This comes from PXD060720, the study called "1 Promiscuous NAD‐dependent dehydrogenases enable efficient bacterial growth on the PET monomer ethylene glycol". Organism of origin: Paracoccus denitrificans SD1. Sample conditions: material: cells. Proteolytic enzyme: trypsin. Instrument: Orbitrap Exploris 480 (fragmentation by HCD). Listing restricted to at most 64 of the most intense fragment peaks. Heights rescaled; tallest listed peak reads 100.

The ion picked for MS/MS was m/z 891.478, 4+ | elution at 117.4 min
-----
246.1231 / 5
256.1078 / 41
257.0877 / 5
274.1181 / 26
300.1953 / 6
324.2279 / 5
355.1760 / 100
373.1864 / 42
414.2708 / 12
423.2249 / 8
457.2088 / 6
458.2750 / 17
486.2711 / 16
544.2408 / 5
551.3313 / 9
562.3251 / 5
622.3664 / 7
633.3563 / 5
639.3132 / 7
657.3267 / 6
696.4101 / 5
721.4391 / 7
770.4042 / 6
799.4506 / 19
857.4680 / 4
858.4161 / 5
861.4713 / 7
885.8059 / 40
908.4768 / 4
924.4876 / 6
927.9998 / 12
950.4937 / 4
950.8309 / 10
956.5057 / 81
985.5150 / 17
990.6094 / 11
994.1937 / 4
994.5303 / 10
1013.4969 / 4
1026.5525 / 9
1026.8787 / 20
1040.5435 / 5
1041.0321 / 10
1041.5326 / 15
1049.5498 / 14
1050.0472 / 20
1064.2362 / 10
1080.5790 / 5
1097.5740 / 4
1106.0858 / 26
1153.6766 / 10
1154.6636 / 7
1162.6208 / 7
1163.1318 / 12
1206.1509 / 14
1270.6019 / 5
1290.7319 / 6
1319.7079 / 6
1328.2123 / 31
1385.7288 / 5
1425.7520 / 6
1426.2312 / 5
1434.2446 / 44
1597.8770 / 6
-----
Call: WSVLPIPDPFSILQDAADHGLHYGLVVAHGPIK
Estimated probability: 0.99
Modified residues: none | Calculated monoisotopic mass: 3561.8773 Da | Share of listed intensity explained: 90% | Bonds covered: 21 of 32 | Source protein: Transcriptional regulator, LuxR family (Pden_0786, A1B054) | Residues whose order the peaks leave open: W1-S2, P9-F10, A16-D18, H19-L21, G24-V26, G30-K33
Assignments:
-----
246.1231 / 5 a2
256.1078 / 41 b2-H2O
257.0877 / 5 ?
274.1181 / 26 b2
300.1953 / 6 ?
324.2279 / 5 internal-LPI
355.1760 / 100 b3-H2O
373.1864 / 42 b3
414.2708 / 12 y4
423.2249 / 8 internal-PIPD
457.2088 / 6 internal-PDPF
458.2750 / 17 a4
486.2711 / 16 b4
544.2408 / 5 internal-PDPFS
551.3313 / 9 y5
562.3251 / 5 ?
622.3664 / 7 y6
633.3563 / 5 ?
639.3132 / 7 ?
657.3267 / 6 internal-PDPFSI
696.4101 / 5 b6
721.4391 / 7 y7
770.4042 / 6 ?
799.4506 / 19 y15 2+
857.4680 / 4 ?
858.4161 / 5 b23 3+
861.4713 / 7 ?
885.8059 / 40 y25 3+
908.4768 / 4 b8
924.4876 / 6 ?
927.9998 / 12 y18 2+
950.4937 / 4 ?
950.8309 / 10 ?
956.5057 / 81 y27 3+
985.5150 / 17 y19 2+
990.6094 / 11 y10
994.1937 / 4 y28 3+
994.5303 / 10 y28 3+ M+1
1013.4969 / 4 ?
1026.5525 / 9 y29 3+
1026.8787 / 20 y29 3+ M+1
1040.5435 / 5 y20-H2O 2+
1041.0321 / 10 y20-NH3 2+
1041.5326 / 15 y20-NH3 2+ M+1
1049.5498 / 14 y20 2+
1050.0472 / 20 y20 2+ M+1
1064.2362 / 10 y30 3+
1080.5790 / 5 ?
1097.5740 / 4 y21-NH3 2+
1106.0858 / 26 y21 2+
1153.6766 / 10 y11
1154.6636 / 7 ?
1162.6208 / 7 y22 2+
1163.1318 / 12 y22 2+ M+1
1206.1509 / 14 y23 2+
1270.6019 / 5 ?
1290.7319 / 6 y12
1319.7079 / 6 y25-NH3 2+
1328.2123 / 31 y25 2+
1385.7288 / 5 y26 2+
1425.7520 / 6 y27-NH3 2+
1426.2312 / 5 ?
1434.2446 / 44 y27 2+
1597.8770 / 6 y15
-----